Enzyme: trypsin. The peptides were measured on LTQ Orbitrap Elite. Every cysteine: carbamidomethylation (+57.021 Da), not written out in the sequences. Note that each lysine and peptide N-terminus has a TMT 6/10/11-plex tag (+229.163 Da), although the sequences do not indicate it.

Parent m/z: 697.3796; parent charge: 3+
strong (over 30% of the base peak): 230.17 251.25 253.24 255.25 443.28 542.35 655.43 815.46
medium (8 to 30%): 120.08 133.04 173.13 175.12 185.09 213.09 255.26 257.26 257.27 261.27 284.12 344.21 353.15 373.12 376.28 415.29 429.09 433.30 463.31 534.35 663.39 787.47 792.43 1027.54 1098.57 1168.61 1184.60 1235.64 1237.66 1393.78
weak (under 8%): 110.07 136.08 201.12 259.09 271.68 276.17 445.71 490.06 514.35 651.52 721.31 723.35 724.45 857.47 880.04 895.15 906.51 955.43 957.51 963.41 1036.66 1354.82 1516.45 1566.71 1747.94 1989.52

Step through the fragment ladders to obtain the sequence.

From precursor m/z 697.3796 and charge 3+, the neutral mass comes to 2089.117 Da.

y ions read from the C-terminal end; the starting point is water plus a proton (19.018):
y1 376.28: +357.26 = K(+229.16)
y2 463.31: +87.03 = S
y3 534.35: +71.04 = A
y4 663.39: +129.04 = E
y5 792.43: +129.04 = E
The whole peptide (MH+) lies 1297.69 above the last y ion, matching an unassigned stretch

In the b series, reading runs from the N-terminus and begins at a proton (1.007):
b1 344.21: +343.20 = N with the terminal +229.16
b2 443.28: +99.07 = V
b3 542.35: +99.07 = V
b4 655.43: +113.08 = L/I
b5 815.46: +160.03 = C(+57.02)
b7 1027.54: +212.08 = a gap that could be D + P
b8 1098.57: +71.03 = A

Given the precursor mass, the b ion at 1098.57 and the y ion at 792.43 break bonds that are 200.13 apart: a gap that could be L/I + S, or T + V

These singly charged ions give only part of the sequence: NVVLC<212.08>A<200.13>EEASK. Read L as L or I.

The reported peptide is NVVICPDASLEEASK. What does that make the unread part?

212.08 Da is PD, whose residues add up to 212.080.
200.13 Da is SL, whose residues add up to 200.116.
Whole peptide: calculated 2089.113 Da, measured 2089.117.

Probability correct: 99%
Marked peaks:
376.28 y1
463.31 y2
534.35 y3
663.39 y4
792.43 y5
344.21 b1
443.28 b2
542.35 b3
655.43 b4
815.46 b5
1027.54 b7
1098.57 b8
415.29 a2
514.35 a3
787.47 a5
284.12 int(PDA)
373.12 int(CPD)
133.04 immonium C(cam)
230.17 whole tag